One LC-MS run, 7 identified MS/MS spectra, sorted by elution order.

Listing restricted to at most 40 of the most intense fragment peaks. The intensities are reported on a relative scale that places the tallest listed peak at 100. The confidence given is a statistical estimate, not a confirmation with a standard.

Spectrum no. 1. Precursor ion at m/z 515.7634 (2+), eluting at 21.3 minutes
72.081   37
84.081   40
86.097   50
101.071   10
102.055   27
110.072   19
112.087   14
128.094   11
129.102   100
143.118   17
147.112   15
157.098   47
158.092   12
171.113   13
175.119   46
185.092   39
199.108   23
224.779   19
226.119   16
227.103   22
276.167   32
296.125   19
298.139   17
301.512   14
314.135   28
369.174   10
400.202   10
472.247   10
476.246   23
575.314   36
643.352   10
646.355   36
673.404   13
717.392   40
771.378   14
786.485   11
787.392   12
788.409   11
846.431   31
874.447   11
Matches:
- SPEAAVAETR, probability 99%
Modifications: none
Species: Streptomyces peucetius
Order not shown by the fragments: A7-E8
Annotation:
72.081   37 (imm(V))
84.081   40 (none)
86.097   50 (none)
101.071   10 (none)
102.055   27 (imm(E))
110.072   19 (none)
112.087   14 (imm(R-17))
128.094   11 (none)
129.102   100 (none)
143.118   17 (AV-28 internal)
147.112   15 (none)
157.098   47 (a2)
158.092   12 (y1-17)
171.113   13 (AV internal)
175.119   46 (y1)
185.092   39 (b2)
199.108   23 (PE-28 internal)
224.779   19 (none)
226.119   16 (none)
227.103   22 (PE internal)
276.167   32 (y2)
296.125   19 (b3-18)
298.139   17 (PEA internal)
301.512   14 (none)
314.135   28 (b3)
369.174   10 (PEAA internal)
400.202   10 (none)
472.247   10 (y9^2+)
476.246   23 (y4)
575.314   36 (y5)
643.352   10 (none)
646.355   36 (y6)
673.404   13 (none)
717.392   40 (y7)
771.378   14 (none)
786.485   11 (none)
787.392   12 (none)
788.409   11 (none)
846.431   31 (y8)
874.447   11 (none)

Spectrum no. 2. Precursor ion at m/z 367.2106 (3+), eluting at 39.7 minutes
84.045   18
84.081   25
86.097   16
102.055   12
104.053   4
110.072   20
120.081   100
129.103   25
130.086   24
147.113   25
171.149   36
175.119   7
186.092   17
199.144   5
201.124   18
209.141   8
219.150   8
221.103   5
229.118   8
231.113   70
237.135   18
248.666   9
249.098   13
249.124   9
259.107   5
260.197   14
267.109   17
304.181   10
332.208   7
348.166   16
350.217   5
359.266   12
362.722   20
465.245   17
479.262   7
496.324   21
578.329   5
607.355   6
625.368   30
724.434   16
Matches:
- EFVVEHVLK, probability 99%
Modifications: none
Order not shown by the fragments: E1-V3
Annotation:
84.045   18 (imm(E-18))
84.081   25 (imm(K-17))
86.097   16 (imm(L/I))
102.055   12 (a1)
104.053   4 (none)
110.072   20 (imm(H))
120.081   100 (imm(F))
129.103   25 (y1-18)
130.086   24 (y1-17)
147.113   25 (y1)
171.149   36 (VV-28 internal)
175.119   7 (none)
186.092   17 (none)
199.144   5 (VV internal)
201.124   18 (VE-28 internal)
209.141   8 (HV-28 internal)
219.150   8 (none)
221.103   5 (none)
229.118   8 (VE internal)
231.113   70 (none)
237.135   18 (HV internal)
248.666   9 (y4^2+)
249.098   13 (EH-18 internal)
249.124   9 (a2)
259.107   5 (b2-18)
260.197   14 (y2)
267.109   17 (EH internal)
304.181   10 (y5-18^2+)
332.208   7 (none)
348.166   16 (none)
350.217   5 (HVL internal)
359.266   12 (y3)
362.722   20 (y6^2+)
465.245   17 (VVEH internal)
479.262   7 (EHVL internal)
496.324   21 (y4)
578.329   5 (none)
607.355   6 (y5-18)
625.368   30 (y5)
724.434   16 (y6)

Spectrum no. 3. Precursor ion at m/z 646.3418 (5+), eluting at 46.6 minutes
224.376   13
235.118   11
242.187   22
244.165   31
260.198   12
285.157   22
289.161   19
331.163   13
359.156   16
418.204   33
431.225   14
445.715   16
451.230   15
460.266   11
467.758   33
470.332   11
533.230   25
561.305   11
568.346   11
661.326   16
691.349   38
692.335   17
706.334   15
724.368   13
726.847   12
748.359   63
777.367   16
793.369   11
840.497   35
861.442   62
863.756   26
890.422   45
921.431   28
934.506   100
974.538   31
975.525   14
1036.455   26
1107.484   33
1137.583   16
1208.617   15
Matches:
- GQVIIKPGSVTPHTEFEAQAYILSKDEGGR, probability 90%
Modifications: none
Species: Streptomyces peucetius
Order not shown by the fragments: G1-V3, I4-K6, P7-Q19, Y21-I22, G28-R30
Annotation:
224.376   13 (none)
235.118   11 (none)
242.187   22 (none)
244.165   31 (none)
260.198   12 (none)
285.157   22 (b3)
289.161   19 (y3)
331.163   13 (y6^2+)
359.156   16 (none)
418.204   33 (y4)
431.225   14 (y8^2+)
445.715   16 (none)
451.230   15 (none)
460.266   11 (none)
467.758   33 (none)
470.332   11 (none)
533.230   25 (y5)
561.305   11 (none)
568.346   11 (none)
661.326   16 (y6)
691.349   38 (none)
692.335   17 (none)
706.334   15 (none)
724.368   13 (none)
726.847   12 (none)
748.359   63 (y7)
777.367   16 (none)
793.369   11 (none)
840.497   35 (none)
861.442   62 (y8)
863.756   26 (y24^3+)
890.422   45 (none)
921.431   28 (none)
934.506   100 (none)
974.538   31 (none)
975.525   14 (none)
1036.455   26 (none)
1107.484   33 (none)
1137.583   16 (y10)
1208.617   15 (y11)
Looks chimeric with: ALADGSAMDVWR [z=2] - y3 460.266, y5 706.334, y6 777.367, y9 1036.455, y10 1107.484

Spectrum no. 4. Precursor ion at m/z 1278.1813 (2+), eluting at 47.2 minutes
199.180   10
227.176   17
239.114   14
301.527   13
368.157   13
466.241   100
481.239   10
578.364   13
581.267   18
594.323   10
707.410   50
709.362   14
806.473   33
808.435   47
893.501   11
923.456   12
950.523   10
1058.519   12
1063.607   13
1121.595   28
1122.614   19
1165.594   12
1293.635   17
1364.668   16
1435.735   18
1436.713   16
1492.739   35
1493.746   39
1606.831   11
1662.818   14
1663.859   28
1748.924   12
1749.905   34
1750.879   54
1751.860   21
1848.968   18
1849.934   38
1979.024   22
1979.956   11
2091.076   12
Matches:
- IILTHEVSGLGAAGDVVDVKDGYAR, probability 99%
Modifications: none
Species: Streptomyces peucetius
Order not shown by the fragments: L3-H5, G14-D15, G22-R25
Annotation:
199.180   10 (a2)
227.176   17 (b2)
239.114   14 (TH internal)
301.527   13 (none)
368.157   13 (THE internal)
466.241   100 (y4)
481.239   10 (LTHE internal)
578.364   13 (b5)
581.267   18 (y5)
594.323   10 (none)
707.410   50 (b6)
709.362   14 (y6)
806.473   33 (b7)
808.435   47 (y7)
893.501   11 (b8)
923.456   12 (y8)
950.523   10 (b9)
1058.519   12 (none)
1063.607   13 (b10)
1121.595   28 (y10)
1122.614   19 (none)
1165.594   12 (none)
1293.635   17 (y12)
1364.668   16 (y13)
1435.735   18 (y14)
1436.713   16 (none)
1492.739   35 (y15)
1493.746   39 (y15 isotope)
1606.831   11 (none)
1662.818   14 (y17)
1663.859   28 (none)
1748.924   12 (none)
1749.905   34 (y18)
1750.879   54 (none)
1751.860   21 (none)
1848.968   18 (y19)
1849.934   38 (none)
1979.024   22 (none)
1979.956   11 (none)
2091.076   12 (none)

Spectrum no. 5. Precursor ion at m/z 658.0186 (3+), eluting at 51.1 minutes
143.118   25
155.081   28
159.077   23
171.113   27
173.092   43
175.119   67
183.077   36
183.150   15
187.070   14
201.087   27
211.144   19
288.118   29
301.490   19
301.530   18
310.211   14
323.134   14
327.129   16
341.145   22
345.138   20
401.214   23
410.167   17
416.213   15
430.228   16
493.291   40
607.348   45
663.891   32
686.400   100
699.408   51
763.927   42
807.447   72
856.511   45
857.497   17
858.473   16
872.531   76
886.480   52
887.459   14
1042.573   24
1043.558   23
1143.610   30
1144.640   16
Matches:
- EAGTSEAIIDRLTLTPER, probability 99%
Modifications: none
Species: Streptomyces peucetius
Order not shown by the fragments: E1-A2, G3-T4, I9-D10, R11-T15, P16-E17
Annotation:
143.118   25 (none)
155.081   28 (none)
159.077   23 (GT internal)
171.113   27 (none)
173.092   43 (a2)
175.119   67 (y1)
183.077   36 (b2-18)
183.150   15 (none)
187.070   14 (none)
201.087   27 (b2)
211.144   19 (none)
288.118   29 (SEA internal)
301.490   19 (none)
301.530   18 (none)
310.211   14 (none)
323.134   14 (none)
327.129   16 (none)
341.145   22 (b4-18)
345.138   20 (none)
401.214   23 (y3)
410.167   17 (none)
416.213   15 (none)
430.228   16 (none)
493.291   40 (y8^2+)
607.348   45 (y10^2+)
663.891   32 (y11^2+)
686.400   100 (none)
699.408   51 (y12^2+)
763.927   42 (y13^2+)
807.447   72 (y14^2+)
856.511   45 (none)
857.497   17 (none)
858.473   16 (none)
872.531   76 (none)
886.480   52 (y16^2+)
887.459   14 (none)
1042.573   24 (none)
1043.558   23 (none)
1143.610   30 (none)
1144.640   16 (none)

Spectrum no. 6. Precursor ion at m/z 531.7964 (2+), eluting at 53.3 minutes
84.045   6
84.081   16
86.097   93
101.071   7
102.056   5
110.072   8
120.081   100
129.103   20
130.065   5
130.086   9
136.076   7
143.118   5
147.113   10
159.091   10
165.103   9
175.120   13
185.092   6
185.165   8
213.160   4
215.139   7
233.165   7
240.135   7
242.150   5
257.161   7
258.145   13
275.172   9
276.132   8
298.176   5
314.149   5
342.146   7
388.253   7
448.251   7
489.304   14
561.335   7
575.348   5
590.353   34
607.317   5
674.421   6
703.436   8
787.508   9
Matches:
- [-17.0265]-QTFLTTLQK, probability 99%
Modifications: cyclisation to pyroglutamate on the N-terminus
Species: Streptomyces peucetius
Order not shown by the fragments: Q1-F3
Annotation:
84.045   6 (a1)
84.081   16 (imm(K-17))
86.097   93 (imm(L/I))
101.071   7 (imm(Q))
102.056   5 (none)
110.072   8 (none)
120.081   100 (imm(F))
129.103   20 (y1-18)
130.065   5 (none)
130.086   9 (y1-17)
136.076   7 (none)
143.118   5 (none)
147.113   10 (y1)
159.091   10 (none)
165.103   9 (none)
175.120   13 (none)
185.092   6 (a2)
185.165   8 (none)
213.160   4 (none)
215.139   7 (LT internal)
233.165   7 (none)
240.135   7 (none)
242.150   5 (LQ internal)
257.161   7 (y2-18)
258.145   13 (y2-17)
275.172   9 (y2)
276.132   8 (none)
298.176   5 (none)
314.149   5 (none)
342.146   7 (b3-18)
388.253   7 (y3)
448.251   7 (none)
489.304   14 (y4)
561.335   7 (none)
575.348   5 (none)
590.353   34 (y5)
607.317   5 (none)
674.421   6 (none)
703.436   8 (y6)
787.508   9 (none)

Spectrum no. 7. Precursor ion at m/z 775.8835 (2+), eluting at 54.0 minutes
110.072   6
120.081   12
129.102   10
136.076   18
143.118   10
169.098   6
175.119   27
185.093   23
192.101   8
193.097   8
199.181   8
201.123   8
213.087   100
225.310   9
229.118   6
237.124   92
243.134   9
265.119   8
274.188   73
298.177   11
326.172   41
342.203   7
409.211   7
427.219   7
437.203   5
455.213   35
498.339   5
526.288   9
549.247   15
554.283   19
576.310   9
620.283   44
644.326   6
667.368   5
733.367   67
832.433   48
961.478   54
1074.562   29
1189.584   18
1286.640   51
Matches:
- TYPDIEVLAC[+57.0215]DVR, probability 99%
Modifications: carbamidomethylation on C10
Order not shown by the fragments: T1-Y2, C10-D11
Annotation:
110.072   6 (none)
120.081   12 (none)
129.102   10 (none)
136.076   18 (imm(Y))
143.118   10 (none)
169.098   6 (none)
175.119   27 (y1)
185.093   23 (PD-28 internal)
192.101   8 (none)
193.097   8 (none)
199.181   8 (none)
201.123   8 (DI-28 internal)
213.087   100 (PD internal)
225.310   9 (none)
229.118   6 (DI internal)
237.124   92 (a2)
243.134   9 (IE internal)
265.119   8 (b2)
274.188   73 (y2)
298.177   11 (none)
326.172   41 (PDI internal)
342.203   7 (IEV internal)
409.211   7 (none)
427.219   7 (none)
437.203   5 (none)
455.213   35 (PDIE internal)
498.339   5 (none)
526.288   9 (none)
549.247   15 (y4)
554.283   19 (PDIEV internal)
576.310   9 (none)
620.283   44 (y5)
644.326   6 (none)
667.368   5 (PDIEVL internal)
733.367   67 (y6)
832.433   48 (y7)
961.478   54 (y8)
1074.562   29 (y9)
1189.584   18 (y10)
1286.640   51 (y11)

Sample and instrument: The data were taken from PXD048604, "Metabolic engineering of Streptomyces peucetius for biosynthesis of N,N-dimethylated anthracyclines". Taxon: Streptomyces peucetius subsp. caesius. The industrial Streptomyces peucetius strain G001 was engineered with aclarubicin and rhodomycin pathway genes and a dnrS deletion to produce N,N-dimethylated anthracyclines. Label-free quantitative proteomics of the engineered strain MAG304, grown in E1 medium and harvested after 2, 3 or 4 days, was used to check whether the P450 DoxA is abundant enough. Proteolysis: trypsin. The fragmentation method was HCD, and the measurements were made on Q Exactive HF.